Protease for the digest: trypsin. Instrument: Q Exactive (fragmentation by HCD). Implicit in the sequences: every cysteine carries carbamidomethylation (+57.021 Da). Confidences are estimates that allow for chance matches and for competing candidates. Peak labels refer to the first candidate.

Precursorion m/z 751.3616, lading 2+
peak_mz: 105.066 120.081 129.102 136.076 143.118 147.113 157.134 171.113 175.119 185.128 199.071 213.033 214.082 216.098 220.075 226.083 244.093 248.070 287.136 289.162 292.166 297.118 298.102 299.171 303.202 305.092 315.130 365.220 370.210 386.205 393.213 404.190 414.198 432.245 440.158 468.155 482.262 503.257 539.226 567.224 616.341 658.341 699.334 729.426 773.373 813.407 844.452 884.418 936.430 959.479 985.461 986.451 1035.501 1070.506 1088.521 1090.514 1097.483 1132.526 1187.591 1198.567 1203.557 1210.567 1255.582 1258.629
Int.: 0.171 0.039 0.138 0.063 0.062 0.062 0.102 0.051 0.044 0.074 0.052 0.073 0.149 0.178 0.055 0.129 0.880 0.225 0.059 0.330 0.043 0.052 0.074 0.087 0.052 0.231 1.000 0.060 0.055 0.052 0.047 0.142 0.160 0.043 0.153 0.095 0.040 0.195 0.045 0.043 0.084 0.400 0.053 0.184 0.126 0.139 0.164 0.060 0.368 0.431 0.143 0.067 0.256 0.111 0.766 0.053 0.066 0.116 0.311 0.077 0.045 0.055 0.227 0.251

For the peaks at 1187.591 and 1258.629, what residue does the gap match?
The match is alanine (A): gap 71.038, residue mass 71.037.

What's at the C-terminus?
It is arginine (R).

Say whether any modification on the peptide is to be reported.
Yes, the peptide bears deamidation on N6.

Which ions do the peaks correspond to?
175.119 = y1 | 289.162 = y2 | 404.190 = y3 | 503.257 = y4 | 616.341 = y5 | 729.426 = y6 | 365.220 = y6 2+ | 844.452 = y7 | 959.479 = y8 | 1088.521 = y9 | 1187.591 = y10 | 1258.629 = y11 | 244.093 = b2 | 315.130 = b3 | 414.198 = b4 | 1070.506 = y9-H2O | 226.083 = b2-H2O | 297.118 = b3-H2O | 298.102 = b3-NH3 | 216.098 = a2 | 287.136 = a3 | 386.205 = a4 | 143.118 = internal AV-CO | 171.113 = internal AV

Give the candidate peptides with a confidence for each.
NEAVEN[Deamidated]DLIVDNR, probability 0.99

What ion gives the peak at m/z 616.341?
Peak at m/z 616.341, assigned y5: the last 5 residues (IVDNR), charge 1+.

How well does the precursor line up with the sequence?
The expected m/z is 751.3601, making the error +2.0 ppm.

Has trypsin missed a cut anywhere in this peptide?
No missed cleavages.